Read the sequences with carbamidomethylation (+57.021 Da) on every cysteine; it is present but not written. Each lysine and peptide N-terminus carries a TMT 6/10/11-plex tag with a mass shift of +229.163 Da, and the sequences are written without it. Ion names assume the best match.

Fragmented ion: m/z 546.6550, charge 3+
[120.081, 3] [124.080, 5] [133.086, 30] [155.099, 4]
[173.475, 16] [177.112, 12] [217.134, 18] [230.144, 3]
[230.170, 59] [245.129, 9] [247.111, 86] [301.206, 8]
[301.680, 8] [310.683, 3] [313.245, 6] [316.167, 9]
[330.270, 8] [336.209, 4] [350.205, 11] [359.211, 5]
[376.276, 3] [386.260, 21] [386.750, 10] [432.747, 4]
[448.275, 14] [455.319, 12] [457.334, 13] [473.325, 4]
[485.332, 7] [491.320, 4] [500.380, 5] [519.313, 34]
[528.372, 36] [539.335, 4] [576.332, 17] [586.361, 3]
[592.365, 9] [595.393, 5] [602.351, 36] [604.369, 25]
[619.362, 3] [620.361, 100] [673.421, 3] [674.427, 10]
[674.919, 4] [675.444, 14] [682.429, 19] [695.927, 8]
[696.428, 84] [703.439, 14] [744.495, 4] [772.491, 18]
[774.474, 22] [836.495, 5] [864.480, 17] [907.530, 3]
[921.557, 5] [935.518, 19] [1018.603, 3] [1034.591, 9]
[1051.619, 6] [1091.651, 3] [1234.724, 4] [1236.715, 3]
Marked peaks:
247.111 y2 +PM
604.369 y3 +K
703.439 y4 +V
774.474 y5 +A
1018.603 y7 +PF
301.206 b1 +A
448.275 b2 +F
519.313 b3 +A
620.361 b4 +T
864.480 b6 +PF
935.518 b7 +A
1034.591 b8 +V
696.428 b9++ +K
586.361 y3-H2O
602.351 b4-H2O
491.320 a3
592.365 a4
907.530 a7
217.134 int. PF-CO
245.129 int. PF
316.167 int. PFA
455.319 int. KP
457.334 int. VK
528.372 int. AVK
675.444 int. FAVK
772.491 int. PFAVK
120.081 Imm-F
230.170 intact tag
Proposed sequence: AFATPFAVKPM, confident, 99%
Monoisotopic mass: 1636.9417 Da
Matched intensity: 71%
Cleavages seen: 8 of 10
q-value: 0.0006
Neutral mass: 1636.943 Da
Cleavage: one end was not made by the enzyme

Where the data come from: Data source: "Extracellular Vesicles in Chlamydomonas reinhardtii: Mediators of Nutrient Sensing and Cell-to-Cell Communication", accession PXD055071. The sample material stems from Chlamydomonas reinhardtii. Experimental condition: material: extracellular vesicles from culture medium. Peptides were generated by digestion with trypsin. Precursors were fragmented using HCD; instrument: Orbitrap Fusion.